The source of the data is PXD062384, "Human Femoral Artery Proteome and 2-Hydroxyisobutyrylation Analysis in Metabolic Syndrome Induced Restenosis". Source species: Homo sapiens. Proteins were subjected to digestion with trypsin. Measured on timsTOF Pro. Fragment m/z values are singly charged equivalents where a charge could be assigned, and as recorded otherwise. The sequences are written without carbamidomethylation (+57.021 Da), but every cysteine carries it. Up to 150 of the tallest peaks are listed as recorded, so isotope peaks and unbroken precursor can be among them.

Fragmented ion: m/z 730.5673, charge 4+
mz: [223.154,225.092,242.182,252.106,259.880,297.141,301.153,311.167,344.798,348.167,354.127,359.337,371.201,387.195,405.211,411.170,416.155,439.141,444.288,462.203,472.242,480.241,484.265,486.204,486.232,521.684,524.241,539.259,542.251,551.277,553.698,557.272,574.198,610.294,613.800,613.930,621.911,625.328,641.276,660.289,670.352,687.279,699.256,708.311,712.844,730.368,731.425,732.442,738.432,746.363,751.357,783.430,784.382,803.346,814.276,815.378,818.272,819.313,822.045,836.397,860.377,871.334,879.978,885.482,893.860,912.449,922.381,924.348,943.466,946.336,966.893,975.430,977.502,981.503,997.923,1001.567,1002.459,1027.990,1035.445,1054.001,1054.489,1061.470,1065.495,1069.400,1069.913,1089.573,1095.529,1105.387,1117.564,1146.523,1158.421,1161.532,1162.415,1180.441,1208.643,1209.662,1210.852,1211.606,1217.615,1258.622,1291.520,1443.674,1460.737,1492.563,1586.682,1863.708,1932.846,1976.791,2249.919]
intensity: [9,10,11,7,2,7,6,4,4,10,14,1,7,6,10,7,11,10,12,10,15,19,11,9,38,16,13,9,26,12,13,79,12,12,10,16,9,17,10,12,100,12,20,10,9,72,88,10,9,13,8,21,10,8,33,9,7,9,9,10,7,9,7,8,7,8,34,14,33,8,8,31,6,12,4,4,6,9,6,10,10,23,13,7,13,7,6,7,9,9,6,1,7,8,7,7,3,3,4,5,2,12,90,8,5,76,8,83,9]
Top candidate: SHACENDQYGKPGGCSDICLLAN(+0.98)SHK, 80%
Fragment ions: 371.20 -> y_3 | 486.23 -> y_4 | 557.27 -> y_5 | 670.35 -> y_6 | 783.43 -> y_7 | 943.47 -> y_8 | 472.24 -> y_8++ | 1258.62 -> y_11 | 815.38 -> y_15++ | 822.05 -> y_22+++ | 699.26 -> b_6 | 814.28 -> b_7 | 1105.39 -> b_9 | 1162.42 -> b_10 | 1863.71 -> b_17 | 621.91 -> b_17+++ | 1976.79 -> b_18 | 2249.92 -> b_20 | 539.26 -> y_5-H2O | 574.20 -> int PGGCSD